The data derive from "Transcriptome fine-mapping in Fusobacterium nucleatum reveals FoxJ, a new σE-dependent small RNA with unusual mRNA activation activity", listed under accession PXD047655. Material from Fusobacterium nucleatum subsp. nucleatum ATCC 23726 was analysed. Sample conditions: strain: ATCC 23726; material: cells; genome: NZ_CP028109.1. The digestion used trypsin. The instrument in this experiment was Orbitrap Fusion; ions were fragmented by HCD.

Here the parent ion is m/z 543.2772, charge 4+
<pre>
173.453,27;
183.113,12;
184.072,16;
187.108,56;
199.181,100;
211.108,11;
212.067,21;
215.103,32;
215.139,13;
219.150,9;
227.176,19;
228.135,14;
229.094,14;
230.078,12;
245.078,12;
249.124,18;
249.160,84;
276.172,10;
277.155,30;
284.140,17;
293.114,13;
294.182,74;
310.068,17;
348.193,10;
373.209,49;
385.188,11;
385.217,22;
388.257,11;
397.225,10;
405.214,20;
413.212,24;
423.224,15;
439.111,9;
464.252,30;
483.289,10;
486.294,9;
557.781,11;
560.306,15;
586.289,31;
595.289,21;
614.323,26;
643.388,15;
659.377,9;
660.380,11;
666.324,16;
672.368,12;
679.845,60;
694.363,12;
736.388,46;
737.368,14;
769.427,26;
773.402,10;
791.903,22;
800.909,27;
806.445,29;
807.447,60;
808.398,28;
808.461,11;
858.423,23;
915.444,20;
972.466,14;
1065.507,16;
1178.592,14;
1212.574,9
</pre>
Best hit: LLNNDELMIRDEKYEFK, probability 0.99
Formula: C96H152N24O31S; Calculated monoisotopic mass: 2169.0776 Da; Mass error: +1.0 ppm; Cleavages seen: 11 of 16; From protein: Nicotinate phosphoribosyltransferase (pncB, D5RBZ8); Location: 401-417; Protein's organism: Fusobacterium nucleatum
Ion assignments: 199.18 (a2), 227.18 (b2), 276.17 (y2-H2O), 277.16 (y2-NH3), 294.18 (y2), 405.21 (y3-H2O), 413.21 (y6-H2O 2+), 423.22 (y3), 557.78 (y8 2+), 586.29 (y4), 614.32 (y9 2+), 679.85 (y10 2+), 736.39 (y11 2+), 791.90 (y12-H2O 2+), 800.91 (y12 2+), 858.42 (y13 2+), 915.44 (y14 2+), 972.47 (y15 2+)
Looks chimeric with: YIFVGDGAIK, 2+, precursor 541.80. Ions: 388.26 (y4), 560.31 (y6), 659.38 (y7), 806.45 (y8)